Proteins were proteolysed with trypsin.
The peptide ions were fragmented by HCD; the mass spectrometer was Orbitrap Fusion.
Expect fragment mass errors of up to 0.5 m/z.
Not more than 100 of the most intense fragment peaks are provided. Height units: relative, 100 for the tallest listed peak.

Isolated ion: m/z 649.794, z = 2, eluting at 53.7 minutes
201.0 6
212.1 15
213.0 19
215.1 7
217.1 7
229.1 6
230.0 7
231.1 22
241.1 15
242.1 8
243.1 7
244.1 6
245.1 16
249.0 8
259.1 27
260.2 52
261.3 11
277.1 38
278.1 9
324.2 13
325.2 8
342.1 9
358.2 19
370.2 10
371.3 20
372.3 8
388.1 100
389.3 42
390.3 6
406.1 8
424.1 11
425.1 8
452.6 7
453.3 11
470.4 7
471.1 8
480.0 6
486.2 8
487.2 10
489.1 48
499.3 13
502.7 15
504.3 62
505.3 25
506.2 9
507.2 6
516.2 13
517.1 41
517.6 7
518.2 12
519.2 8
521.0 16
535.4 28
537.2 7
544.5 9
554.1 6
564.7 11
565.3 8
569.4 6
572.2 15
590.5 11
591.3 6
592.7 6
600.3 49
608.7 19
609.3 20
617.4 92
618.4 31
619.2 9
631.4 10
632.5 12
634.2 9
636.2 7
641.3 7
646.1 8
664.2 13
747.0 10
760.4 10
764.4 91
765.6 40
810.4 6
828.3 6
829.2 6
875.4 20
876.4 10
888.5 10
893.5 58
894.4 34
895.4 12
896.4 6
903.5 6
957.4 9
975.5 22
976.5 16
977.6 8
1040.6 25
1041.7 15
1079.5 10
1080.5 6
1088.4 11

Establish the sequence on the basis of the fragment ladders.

The precursor, m/z 649.794 with charge state 2+, has neutral mass 1297.573 Da.

y series | from C-terminus | start H2O + H+ (19.018):
y2 260.2: +241.2 = a gap that could be K/Q + L/I
y3 389.3: +129.1 = E
y4 504.3: +115.0 = D
y5 617.4: +113.1 = L/I
y6 764.4: +147.0 = F
y7 893.5: +129.1 = E
y8 1040.6: +147.1 = tentatively F, or M(+15.99)
From the last y ion up to MH+: 258.0 = tentatively E + E

b ions read from the N-terminal end; the starting point is a proton (1.007):
b2 259.1: +258.1 = tentatively E + E
b3 406.1: +147.0 = tentatively F, or M(+15.99)

These singly charged ions give only part of the sequence: [gap 258.1][gap 147.0]EFLDE[gap 241.2]. Mass does not tell L from I, so L stands for either.

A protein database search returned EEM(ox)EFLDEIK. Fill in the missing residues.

EE accounts for the 258.1 gap (calc. 258.085).
M(ox) accounts for the 147.0 gap (calc. 147.035).
IK accounts for the 241.2 gap (calc. 241.179).
The peptide's calculated mass is 1297.575 Da.

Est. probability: 0.99
Assigned peaks: 260.2 (y_2), 389.3 (y_3), 504.3 (y_4), 617.4 (y_5), 764.4 (y_6), 893.5 (y_7), 1040.6 (y_8), 259.1 (b_2), 406.1 (b_3), 371.3 (y_3-H2O), 486.2 (y_4-H2O), 487.2 (y_4-NH3), 241.1 (b_2-H2O), 388.1 (b_3-H2O), 517.1 (b_4-H2O), 664.2 (b_5-H2O), 231.1 (a_2), 390.3 (y_3 isotope), 505.3 (y_4 isotope), 618.4 (y_5 isotope), 765.6 (y_6 isotope), 894.4 (y_7 isotope), 1041.7 (y_8 isotope)